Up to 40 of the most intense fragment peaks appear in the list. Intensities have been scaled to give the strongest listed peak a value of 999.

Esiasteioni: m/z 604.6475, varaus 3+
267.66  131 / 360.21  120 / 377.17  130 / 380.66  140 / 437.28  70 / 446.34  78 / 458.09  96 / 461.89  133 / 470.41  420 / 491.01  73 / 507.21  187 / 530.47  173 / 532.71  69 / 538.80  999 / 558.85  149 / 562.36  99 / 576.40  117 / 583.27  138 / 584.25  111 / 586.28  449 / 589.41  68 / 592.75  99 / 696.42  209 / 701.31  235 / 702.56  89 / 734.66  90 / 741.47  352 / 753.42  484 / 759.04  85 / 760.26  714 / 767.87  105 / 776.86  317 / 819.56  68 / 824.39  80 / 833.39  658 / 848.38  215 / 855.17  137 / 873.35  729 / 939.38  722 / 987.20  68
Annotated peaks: y4 (446.34), y5 +H (583.27), y6 +L (696.42), y7 +G (753.42), y7^2+ (377.17), y8 +W (939.38), y8^2+ (470.41), y10^2+ +VI (576.40), y14^2+ (759.04), y15^3+ +P (538.80), b8 (760.26), b8^2+ (380.66), b9 +I (873.35), b9^2+ (437.28), b10^2+ +W (530.47), b11^2+ +G (558.85), b14^2+ +LHD (741.47), b15^2+ +A (776.86), b16^2+ +L (833.39), b15-18^2+ (767.87), b16-18^2+ (824.39)
Proposed peptides: {"[-17.0265]-QSPGGHNVIWGLHDALK": "85%", "[-17.0265]-QSPGGHNVIWGLHDAIK": "10%"}
Modifications: cyclisation to pyroglutamate on the N-terminus | Error: +5.1 ppm | Bonds covered: 12 of 16 | Observed mass: 1810.921 Da

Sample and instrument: This one is from Oryza sativa. Tryptic digests of cultured rice cell proteins, optionally fractionated by SCX or IEF; nanoLC-MS/MS on an LTQ Orbitrap hybrid ion trap-orbitrap. Conditions of this sample: material: undifferentiated cultured cells; extract: tryptic digest; fraction: IEF fraction 4. Proteins were cut into peptides with trypsin. Instrument = LTQ Orbitrap. Expect fragment mass errors of up to 0.5 m/z.